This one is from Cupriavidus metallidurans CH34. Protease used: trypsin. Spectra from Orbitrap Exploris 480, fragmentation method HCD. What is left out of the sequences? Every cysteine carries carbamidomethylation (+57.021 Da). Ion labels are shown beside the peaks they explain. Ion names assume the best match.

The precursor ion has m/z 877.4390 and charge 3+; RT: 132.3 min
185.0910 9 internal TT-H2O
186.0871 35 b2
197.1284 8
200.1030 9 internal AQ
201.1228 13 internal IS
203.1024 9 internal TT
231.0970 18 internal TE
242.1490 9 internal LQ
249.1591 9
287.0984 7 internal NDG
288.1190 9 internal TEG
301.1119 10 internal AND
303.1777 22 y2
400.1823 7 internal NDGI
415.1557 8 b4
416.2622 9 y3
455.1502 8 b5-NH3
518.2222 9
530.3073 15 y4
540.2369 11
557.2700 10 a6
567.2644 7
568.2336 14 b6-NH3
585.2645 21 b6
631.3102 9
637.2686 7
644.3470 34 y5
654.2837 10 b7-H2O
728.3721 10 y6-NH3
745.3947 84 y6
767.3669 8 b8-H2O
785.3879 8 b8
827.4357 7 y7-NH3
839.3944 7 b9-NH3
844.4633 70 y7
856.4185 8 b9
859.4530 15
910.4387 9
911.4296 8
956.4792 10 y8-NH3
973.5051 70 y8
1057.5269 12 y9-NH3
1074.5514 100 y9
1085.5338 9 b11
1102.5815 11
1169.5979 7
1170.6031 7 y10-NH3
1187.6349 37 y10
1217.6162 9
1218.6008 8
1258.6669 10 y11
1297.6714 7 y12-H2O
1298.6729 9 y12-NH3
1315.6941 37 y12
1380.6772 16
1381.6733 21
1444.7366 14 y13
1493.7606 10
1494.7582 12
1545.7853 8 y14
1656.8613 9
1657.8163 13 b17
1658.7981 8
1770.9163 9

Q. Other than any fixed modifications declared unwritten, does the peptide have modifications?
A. Modifications to report: none.

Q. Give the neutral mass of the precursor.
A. 2629.295 Da; that is (m/z − 1.00728) times 3.

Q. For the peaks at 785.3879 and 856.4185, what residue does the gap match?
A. A gap of 71.0306 fits alanine (A), residue mass 71.0371.

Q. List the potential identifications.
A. {"NANDGISLAQTTEGALTEVTNNLQR": "99%"}
Probably mixed in: YTKPYEQLLQADGQVLYIYDKDLNQVTER/4 at m/z 876.70, with 1102.58 y9; 1217.62 y10; 1380.68 y11; 1493.76 y12